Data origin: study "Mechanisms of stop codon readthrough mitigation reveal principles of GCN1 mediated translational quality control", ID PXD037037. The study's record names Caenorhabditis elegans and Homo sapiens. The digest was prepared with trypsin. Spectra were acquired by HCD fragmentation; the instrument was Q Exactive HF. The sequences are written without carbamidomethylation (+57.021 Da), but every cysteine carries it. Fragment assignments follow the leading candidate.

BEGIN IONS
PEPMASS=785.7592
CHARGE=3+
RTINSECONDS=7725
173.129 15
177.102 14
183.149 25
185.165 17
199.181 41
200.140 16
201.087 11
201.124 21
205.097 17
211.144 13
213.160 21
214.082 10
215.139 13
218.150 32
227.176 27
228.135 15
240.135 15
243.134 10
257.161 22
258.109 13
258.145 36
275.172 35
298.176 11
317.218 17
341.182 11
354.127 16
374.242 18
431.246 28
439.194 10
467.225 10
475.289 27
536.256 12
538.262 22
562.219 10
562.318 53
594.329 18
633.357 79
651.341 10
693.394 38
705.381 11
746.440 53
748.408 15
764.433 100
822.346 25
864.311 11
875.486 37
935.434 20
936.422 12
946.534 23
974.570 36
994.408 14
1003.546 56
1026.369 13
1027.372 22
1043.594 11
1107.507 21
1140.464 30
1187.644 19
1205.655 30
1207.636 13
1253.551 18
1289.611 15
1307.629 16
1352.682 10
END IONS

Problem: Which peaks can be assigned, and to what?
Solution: 173.129 = VT-CO internal | 177.102 = GF-CO internal | 183.149 = PI-CO internal | 185.165 = IV-CO internal | 199.181 = a2 | 200.140 = VQ-CO internal | 201.087 = EA internal | 201.124 = VT internal | 205.097 = GF internal | 211.144 = PI internal | 213.160 = IV internal | 215.139 = EI-CO internal | 227.176 = b2 | 228.135 = VQ internal | 243.134 = EI internal | 257.161 = y2-H2O | 258.109 = GAE internal | 258.145 = y2-NH3 | 275.172 = y2 | 298.176 = PIS internal | 374.242 = y3 | 431.246 = b8++ | 439.194 = THEA internal | 467.225 = VTHE internal | 475.289 = y4 | 562.318 = y5 | 594.329 = b12-H2O++ | 633.357 = y6 | 693.394 = b6 | 705.381 = b14++ | 746.440 = y7 | 764.433 = b7 | 875.486 = y8 | 974.570 = b9 | 1003.546 = y10 | 1043.594 = b10-H2O | 1187.644 = b12-H2O | 1205.655 = b12 | 1207.636 = y12

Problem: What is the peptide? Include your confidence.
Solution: LIVTHEAPISSGFGAEIASTVQK [almost certain]

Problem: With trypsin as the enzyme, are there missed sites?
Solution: None.

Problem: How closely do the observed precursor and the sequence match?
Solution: The calculated value is m/z 785.7567, and the resulting error is +3.2 ppm.

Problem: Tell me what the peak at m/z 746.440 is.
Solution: Ion: y7. m/z: 746.440. Corresponds to the last 7 residues (IASTVQK), charge 1+.

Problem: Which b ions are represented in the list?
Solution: b2, b6, b7, b8, b9, b12 and b14.